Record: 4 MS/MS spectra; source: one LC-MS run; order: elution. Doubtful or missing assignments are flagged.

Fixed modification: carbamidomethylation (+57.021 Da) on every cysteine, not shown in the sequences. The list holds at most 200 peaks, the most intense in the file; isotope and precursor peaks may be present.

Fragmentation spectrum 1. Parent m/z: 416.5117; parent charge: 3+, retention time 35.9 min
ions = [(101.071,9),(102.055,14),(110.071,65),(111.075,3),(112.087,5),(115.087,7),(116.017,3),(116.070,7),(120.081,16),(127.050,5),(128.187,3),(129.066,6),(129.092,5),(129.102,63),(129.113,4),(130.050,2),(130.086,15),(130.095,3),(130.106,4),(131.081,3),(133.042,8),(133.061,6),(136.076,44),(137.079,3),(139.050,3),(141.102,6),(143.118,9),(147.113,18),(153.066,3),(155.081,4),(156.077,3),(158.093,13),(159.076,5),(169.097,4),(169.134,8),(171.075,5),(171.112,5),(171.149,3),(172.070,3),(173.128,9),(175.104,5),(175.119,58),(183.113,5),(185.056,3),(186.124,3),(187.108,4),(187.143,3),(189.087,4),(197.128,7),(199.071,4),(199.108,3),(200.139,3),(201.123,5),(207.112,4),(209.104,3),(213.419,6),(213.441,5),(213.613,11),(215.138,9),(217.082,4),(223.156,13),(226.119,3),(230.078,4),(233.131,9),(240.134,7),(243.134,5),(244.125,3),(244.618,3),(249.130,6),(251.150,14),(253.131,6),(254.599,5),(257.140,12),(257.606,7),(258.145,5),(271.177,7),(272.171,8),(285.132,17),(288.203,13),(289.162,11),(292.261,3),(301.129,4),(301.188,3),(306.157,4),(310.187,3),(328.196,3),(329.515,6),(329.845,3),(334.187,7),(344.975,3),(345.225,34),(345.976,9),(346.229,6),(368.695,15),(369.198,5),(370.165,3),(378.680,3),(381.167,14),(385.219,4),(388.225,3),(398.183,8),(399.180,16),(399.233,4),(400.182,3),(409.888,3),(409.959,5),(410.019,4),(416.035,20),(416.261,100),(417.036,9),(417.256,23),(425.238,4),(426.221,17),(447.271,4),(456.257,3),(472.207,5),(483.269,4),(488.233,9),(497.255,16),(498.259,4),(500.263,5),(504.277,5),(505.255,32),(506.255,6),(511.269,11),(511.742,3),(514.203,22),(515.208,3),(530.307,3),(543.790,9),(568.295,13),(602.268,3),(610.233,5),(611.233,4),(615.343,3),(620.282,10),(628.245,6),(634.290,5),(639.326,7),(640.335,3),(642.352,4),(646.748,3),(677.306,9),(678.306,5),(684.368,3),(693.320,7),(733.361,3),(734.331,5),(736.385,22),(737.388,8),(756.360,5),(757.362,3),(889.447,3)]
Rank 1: HFNDGGDCGLR, secure, 99%
Monoisotopic mass: 1246.5149 Da; Precursor error: -1.3 ppm; Explained intensity: 33%
Interpreted peaks: 110.071 imm. H; 175.119 y1; 345.225 y3; 505.255 y4; 514.203 b4; 285.132 b2; 120.081 imm. F; 399.180 b3; 381.167 b3-H2O; 158.093 y1-NH3; 288.203 y2; 257.140 a2; 620.282 y5; 677.306 y6; 488.233 y4-NH3; 133.042 imm. C(cam); 257.606 b4++; 271.177 y2-NH3; 628.245 b6; 253.131 y4++; 506.255 y4 13C; 346.229 y3 13C; 610.233 b6-H2O; 112.087 imm. R-NH3; 678.306 y6 13C; 734.331 y7; 129.113 imm. R; 230.078 int(DGG); 611.233 b6-H2O 13C; 400.182 b3 13C; 515.208 b4 13C; 328.196 y3-NH3; 244.618 y4-NH3++; 602.268 y5-H2O; 111.075 imm. H 13C

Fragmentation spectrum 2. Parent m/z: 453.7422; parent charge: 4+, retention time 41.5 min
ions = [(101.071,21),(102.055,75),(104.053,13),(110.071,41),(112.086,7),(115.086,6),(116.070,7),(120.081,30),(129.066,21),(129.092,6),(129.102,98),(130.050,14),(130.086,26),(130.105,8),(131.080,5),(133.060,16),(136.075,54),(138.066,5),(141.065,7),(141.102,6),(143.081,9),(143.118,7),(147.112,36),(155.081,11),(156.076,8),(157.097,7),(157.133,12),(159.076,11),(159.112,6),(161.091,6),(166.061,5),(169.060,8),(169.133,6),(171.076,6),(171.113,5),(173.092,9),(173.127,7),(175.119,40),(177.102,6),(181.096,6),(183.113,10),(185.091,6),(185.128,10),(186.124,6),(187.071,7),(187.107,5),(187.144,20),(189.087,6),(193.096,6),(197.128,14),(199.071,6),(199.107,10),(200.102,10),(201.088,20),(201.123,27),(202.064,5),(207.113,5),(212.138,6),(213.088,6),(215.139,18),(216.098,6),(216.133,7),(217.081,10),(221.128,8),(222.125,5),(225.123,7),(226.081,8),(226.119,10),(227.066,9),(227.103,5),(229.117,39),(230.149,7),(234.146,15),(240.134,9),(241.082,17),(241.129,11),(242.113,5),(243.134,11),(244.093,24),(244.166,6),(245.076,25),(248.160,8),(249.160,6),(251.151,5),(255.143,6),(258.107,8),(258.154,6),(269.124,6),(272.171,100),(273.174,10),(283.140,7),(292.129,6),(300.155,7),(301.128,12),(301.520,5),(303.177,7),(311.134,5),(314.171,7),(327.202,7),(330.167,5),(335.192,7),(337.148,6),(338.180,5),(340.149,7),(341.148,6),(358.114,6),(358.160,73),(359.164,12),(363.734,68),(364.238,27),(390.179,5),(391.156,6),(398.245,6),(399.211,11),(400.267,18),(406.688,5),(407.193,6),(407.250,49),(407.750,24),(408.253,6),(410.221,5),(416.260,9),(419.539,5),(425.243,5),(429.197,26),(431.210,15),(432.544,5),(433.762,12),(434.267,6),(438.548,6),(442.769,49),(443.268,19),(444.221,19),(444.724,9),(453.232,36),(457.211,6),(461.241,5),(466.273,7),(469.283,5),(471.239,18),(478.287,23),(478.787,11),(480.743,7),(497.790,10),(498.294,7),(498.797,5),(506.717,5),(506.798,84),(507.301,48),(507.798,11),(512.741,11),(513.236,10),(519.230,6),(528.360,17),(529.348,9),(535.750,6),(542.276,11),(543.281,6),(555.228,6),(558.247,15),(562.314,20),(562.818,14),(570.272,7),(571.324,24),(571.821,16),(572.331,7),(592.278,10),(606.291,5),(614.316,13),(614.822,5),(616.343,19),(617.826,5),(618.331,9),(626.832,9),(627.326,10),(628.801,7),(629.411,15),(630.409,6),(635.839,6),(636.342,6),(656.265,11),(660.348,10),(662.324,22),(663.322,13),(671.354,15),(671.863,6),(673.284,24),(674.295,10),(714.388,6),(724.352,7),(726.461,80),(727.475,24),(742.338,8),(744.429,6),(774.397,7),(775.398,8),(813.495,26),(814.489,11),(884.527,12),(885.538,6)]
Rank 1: LDEIAEEAAASP[Oxidation]AKKPR, favoured, 65%
Interpreted peaks: 272.171 y2; 506.798 y10++; 102.055 imm. E; 358.160 b3; 507.301 y10++ 13C; 175.119 y1; 229.117 b2; 201.123 a2; 429.197 int(DEIA); 571.324 y11++; 562.314 y11-H2O++; 400.267 y3; 471.239 b4; 528.360 y4; 571.821 y11++ 13C; 671.354 y13++; 562.818 y11-H2O++ 13C; 359.164 b3 13C; 542.276 b5; 507.798 y10++ 13C2; 273.174 y2 13C; 497.790 y10-H2O++; 627.326 y12-NH3++; 626.832 y12-H2O++; 340.149 b3-H2O; 314.171 int(EIA); 498.294 y10-H2O++ 13C; 112.086 imm. R-NH3; 635.839 y12++; 543.281 b5 13C; 255.143 y2-NH3; 636.342 y12++ 13C; 498.797 y10-H2O++ 13C2; 330.167 a3

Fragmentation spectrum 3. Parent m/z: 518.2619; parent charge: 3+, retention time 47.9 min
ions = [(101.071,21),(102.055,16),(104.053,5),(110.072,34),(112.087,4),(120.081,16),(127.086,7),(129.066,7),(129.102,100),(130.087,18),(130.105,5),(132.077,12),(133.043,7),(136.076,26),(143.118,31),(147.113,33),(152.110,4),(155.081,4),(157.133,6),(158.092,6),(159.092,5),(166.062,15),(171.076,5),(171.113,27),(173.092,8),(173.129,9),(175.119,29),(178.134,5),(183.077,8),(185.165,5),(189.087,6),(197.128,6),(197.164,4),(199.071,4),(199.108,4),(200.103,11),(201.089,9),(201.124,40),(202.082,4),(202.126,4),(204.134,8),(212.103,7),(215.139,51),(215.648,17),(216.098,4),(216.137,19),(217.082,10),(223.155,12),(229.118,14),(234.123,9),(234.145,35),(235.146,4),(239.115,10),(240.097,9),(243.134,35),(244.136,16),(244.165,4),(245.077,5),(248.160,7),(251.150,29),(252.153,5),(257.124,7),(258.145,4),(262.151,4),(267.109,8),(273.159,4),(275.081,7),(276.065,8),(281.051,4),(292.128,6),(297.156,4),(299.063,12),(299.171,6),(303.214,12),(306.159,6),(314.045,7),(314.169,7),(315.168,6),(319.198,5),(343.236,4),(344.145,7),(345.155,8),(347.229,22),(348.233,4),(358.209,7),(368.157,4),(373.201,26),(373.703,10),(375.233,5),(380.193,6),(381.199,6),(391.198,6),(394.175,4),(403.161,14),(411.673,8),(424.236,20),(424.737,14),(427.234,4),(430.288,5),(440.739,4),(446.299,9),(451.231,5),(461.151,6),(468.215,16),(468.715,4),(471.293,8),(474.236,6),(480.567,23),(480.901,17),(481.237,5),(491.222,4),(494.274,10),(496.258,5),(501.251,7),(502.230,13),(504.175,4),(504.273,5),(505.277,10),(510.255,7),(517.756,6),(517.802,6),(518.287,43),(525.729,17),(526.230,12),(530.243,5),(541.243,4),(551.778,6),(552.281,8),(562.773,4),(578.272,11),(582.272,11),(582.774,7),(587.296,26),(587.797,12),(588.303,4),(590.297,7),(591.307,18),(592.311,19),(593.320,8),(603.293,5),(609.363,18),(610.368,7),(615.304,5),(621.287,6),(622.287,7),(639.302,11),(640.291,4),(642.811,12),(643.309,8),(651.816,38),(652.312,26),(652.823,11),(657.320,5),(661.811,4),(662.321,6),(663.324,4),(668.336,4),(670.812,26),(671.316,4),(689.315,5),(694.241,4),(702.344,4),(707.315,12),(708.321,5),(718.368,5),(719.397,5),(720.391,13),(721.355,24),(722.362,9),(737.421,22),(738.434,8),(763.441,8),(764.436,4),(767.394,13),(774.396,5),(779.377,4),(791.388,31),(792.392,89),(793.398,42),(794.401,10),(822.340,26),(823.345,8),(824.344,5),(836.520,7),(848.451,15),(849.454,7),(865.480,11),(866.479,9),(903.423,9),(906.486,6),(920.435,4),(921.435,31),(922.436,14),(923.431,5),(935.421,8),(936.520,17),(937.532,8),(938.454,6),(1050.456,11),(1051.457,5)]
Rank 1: no peptide assigned

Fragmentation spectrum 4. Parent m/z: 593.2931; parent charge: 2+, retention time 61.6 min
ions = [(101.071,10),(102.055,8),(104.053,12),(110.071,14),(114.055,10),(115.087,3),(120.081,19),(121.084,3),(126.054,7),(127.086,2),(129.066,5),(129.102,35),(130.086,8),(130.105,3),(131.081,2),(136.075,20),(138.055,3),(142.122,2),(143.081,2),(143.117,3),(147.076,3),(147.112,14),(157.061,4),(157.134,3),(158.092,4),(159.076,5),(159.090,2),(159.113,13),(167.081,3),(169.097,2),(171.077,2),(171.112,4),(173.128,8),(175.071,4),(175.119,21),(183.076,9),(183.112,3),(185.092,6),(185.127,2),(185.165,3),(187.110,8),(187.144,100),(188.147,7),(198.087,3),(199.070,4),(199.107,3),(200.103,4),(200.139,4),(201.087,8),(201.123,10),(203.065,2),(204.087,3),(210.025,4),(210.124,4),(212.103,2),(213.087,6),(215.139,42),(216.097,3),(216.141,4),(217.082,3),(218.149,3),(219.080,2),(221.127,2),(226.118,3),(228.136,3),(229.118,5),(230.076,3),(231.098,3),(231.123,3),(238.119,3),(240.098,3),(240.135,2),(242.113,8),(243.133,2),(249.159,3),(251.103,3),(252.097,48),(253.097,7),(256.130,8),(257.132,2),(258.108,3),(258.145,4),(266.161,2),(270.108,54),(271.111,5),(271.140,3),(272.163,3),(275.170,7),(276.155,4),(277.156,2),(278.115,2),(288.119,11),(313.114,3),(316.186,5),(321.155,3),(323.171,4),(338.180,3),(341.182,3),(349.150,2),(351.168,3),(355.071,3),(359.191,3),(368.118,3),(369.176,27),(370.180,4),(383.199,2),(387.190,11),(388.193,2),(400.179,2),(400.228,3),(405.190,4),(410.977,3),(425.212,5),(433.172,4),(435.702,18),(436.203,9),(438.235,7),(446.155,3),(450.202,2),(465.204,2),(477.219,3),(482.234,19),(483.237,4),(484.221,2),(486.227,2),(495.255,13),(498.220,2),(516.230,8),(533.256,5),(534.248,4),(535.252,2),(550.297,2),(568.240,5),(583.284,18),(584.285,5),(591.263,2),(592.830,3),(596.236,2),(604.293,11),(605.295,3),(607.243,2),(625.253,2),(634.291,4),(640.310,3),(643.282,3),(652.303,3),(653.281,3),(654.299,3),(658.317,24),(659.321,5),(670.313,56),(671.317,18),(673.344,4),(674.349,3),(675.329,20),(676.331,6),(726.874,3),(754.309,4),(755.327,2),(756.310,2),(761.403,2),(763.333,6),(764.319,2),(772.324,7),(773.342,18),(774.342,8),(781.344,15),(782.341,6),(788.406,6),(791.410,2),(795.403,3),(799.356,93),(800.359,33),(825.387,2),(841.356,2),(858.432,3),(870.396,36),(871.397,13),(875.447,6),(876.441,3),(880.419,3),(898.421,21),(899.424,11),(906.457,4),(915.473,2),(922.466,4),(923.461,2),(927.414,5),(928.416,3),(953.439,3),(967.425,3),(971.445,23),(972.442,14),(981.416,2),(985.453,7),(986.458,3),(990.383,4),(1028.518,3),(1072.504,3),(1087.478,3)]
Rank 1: TITPDYGYGAK, secure, 99%
Monoisotopic mass: 1184.5714 Da; Precursor error: +0.2 ppm; Explained intensity: 31%
Interpreted peaks: 187.144 a2; 215.139 b2; 870.396 y8; 129.102 y1-H2O; 658.317 y6; 971.445 y9; 136.075 imm. Y; 773.342 y7; 435.702 y8++; 972.442 y9 13C; 147.112 y1; 495.255 y5; 871.397 y8 13C; 201.123 y2-NH3; 436.203 y8++ 13C; 130.086 y1-NH3; 774.342 y7 13C; 275.170 y3; 188.147 a2 13C; 438.235 y4; 659.321 y6 13C; 316.186 b3; 216.141 b2 13C; 200.139 y2-H2O; 433.172 int(PDYG); 258.145 y3-NH3; 218.149 y2; 477.219 y9-H2O++; 130.105 y1-H2O 13C; 953.439 y9-H2O; 486.227 y9++; 755.327 y7-H2O; 349.150 int(GYGA); 756.310 y7-NH3; 596.236 int(PDYGY); 278.115 int(GYG)

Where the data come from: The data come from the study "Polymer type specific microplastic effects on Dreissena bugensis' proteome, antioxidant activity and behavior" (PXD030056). Taxon: Dreissena rostriformis bugensis. Sample conditions: material: digestive gland. Cleaved with trypsin. The instrument in this experiment was Q Exactive HF-X.